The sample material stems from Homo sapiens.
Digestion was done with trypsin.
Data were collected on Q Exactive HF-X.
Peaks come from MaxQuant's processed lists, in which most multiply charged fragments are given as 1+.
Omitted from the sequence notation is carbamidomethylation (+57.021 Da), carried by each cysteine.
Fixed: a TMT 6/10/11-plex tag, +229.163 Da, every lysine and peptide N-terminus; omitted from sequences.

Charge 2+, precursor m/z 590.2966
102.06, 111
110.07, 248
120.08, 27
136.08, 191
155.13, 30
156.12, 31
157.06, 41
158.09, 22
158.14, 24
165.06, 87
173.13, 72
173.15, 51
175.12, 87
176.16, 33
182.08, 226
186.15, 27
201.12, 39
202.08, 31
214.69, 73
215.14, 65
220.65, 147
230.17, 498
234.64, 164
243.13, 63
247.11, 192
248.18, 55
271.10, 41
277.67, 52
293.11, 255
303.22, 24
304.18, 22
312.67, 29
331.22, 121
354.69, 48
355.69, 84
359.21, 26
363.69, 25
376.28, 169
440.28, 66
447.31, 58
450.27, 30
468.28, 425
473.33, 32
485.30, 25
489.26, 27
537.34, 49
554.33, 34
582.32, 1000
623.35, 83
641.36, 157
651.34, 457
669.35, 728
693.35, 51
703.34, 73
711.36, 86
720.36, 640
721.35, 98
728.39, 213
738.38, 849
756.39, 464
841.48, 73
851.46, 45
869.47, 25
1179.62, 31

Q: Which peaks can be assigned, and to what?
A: E immonium at 102.06, H immonium at 110.07, Y immonium at 136.08, int. SL-CO at 173.13, y1 at 182.08, int. SL at 201.12, int. NS at 202.08, int. LE-CO at 215.14, cleaved tag at 230.17, int. LE at 243.13, y2-H2O at 293.11, a1 at 303.22, b1 at 331.22, a2 at 440.28, b2-H2O at 450.27, b2 at 468.28, a3 at 554.33, b3 at 582.32, a4 at 641.36, b4-H2O at 651.34, b4 at 669.35, a5 at 728.39, b5-H2O at 738.38, b5 at 756.39, a6 at 841.48, b6-H2O at 851.46, b6 at 869.47

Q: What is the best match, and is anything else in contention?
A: THNSSLEY [confident, 99%]

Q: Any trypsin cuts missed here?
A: No.

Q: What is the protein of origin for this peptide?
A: Dihydropyrimidinase-related protein 2 (DPYSL2, Q16555), residues 424 to 431.

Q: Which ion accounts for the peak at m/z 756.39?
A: The peak at m/z 756.39 is b5: the first 5 residues (THNSS), charge 1+.

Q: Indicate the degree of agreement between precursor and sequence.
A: We calculate m/z 590.2958, so the error is +1.3 ppm.